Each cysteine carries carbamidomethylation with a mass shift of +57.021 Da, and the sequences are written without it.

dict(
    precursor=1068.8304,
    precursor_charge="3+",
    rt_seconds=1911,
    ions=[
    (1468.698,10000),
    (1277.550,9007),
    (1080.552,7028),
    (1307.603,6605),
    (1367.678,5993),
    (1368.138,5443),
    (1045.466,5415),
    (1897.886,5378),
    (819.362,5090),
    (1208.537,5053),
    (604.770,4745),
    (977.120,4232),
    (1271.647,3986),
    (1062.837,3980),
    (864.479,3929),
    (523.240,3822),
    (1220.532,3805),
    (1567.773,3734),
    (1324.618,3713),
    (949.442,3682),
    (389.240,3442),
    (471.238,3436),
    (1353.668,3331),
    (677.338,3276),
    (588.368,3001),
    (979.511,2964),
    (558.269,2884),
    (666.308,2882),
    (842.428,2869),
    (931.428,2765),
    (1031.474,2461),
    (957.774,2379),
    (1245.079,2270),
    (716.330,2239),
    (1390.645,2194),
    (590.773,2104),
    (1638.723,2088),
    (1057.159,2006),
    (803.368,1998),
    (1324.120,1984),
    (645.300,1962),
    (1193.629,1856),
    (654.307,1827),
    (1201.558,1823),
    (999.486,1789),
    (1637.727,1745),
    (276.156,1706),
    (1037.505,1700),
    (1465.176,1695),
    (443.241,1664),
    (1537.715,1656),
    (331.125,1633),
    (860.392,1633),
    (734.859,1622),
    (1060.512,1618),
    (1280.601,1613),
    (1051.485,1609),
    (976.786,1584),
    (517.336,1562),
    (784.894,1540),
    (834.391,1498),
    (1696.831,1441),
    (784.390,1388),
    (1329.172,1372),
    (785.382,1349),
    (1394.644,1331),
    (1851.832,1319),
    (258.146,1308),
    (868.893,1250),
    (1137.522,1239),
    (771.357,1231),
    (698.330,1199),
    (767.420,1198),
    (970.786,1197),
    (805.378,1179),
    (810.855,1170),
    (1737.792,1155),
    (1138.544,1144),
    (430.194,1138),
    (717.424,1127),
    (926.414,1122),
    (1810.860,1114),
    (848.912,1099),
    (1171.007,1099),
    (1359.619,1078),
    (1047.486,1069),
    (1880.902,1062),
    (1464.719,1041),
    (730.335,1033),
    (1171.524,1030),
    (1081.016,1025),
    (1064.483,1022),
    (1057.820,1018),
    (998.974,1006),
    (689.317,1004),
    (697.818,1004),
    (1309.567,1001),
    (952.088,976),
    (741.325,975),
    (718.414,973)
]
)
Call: LYGHSSASGANYVSNEVDCLTDFEAKLEK
Probability correct: 99%
Modified residues: only the fixed ones
Theoretical neutral mass: 3203.4717 Da
Precursor error: -0.7 ppm
Share of listed intensity explained: 69%
Bonds covered: 26 of 28
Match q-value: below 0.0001
Source protein: 2-oxoisovalerate dehydrogenase subunit alpha (MXAN_4564, Q1D3P1)
Protein positions: 261-289
Order taken from the database: L1-Y2, E28-K29
Ion assignments: 276.16 is y(2) +EK | 389.24 is y(3) +L | 517.34 is y(4) +K | 588.37 is y(5) +A | 717.42 is y(6) +E | 864.48 is y(7) +F | 979.51 is y(8) +D | 1080.55 is y(9) +T | 1193.63 is y(10) +L | 1353.67 is y(11) +C | 677.34 is y(11)²⁺ | 1468.70 is y(12) +D | 734.86 is y(12)²⁺ | 1567.77 is y(13) +V | 784.39 is y(13)²⁺ | 1696.83 is y(14) +E | 848.91 is y(14)²⁺ | 1810.86 is y(15) +N | 1897.89 is y(16) +S | 949.44 is y(16)²⁺ | 998.97 is y(17)²⁺ +V | 1137.52 is y(19)²⁺ +NY | 1201.56 is y(21)²⁺ +GA | 1245.08 is y(22)²⁺ +S | 1280.60 is y(23)²⁺ +A | 1324.12 is y(24)²⁺ +S | 957.77 is y(26)³⁺ +HS | 976.79 is y(27)³⁺ +G | 471.24 is b(4) | 558.27 is b(5) +S | 645.30 is b(6) +S | 716.33 is b(7) +A | 803.37 is b(8) +S | 860.39 is b(9) +G | 931.43 is b(10) +A | 1045.47 is b(11) +N | 523.24 is b(11)²⁺ | 1208.54 is b(12) +Y | 604.77 is b(12)²⁺ | 1307.60 is b(13) +V | 654.31 is b(13)²⁺ | 1394.64 is b(14) +S | 697.82 is b(14)²⁺ | 1637.73 is b(16) +NE | 819.36 is b(16)²⁺ | 868.89 is b(17)²⁺ +V | 1851.83 is b(18) +D | 926.41 is b(18)²⁺ | 1171.01 is b(22)²⁺ | 1465.18 is b(27)²⁺ | 258.15 is y(2)-H2O | 1537.72 is y(28)-NH3²⁺ | 698.33 is b(7)-H2O | 689.32 is b(14)-NH3²⁺ | 810.86 is b(16)-NH3²⁺ | 443.24 is a(4) | 1062.84 is prec-H2O³⁺ | 331.13 is int(SNE) | 430.19 is int(VSNE) | 784.89 is y(13)²⁺ 13C | 977.12 is y(27)³⁺ 13C | 1324.62 is y(24)²⁺ 13C | 1638.72 is b(16) 13C

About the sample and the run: Taxonomy: Myxococcus xanthus DK 1622. Recorded for this sample: strain: DK1622 background; material: cells. Protease for the digest: trypsin. Instrument and fragmentation method: Orbitrap Exploris 480, HCD.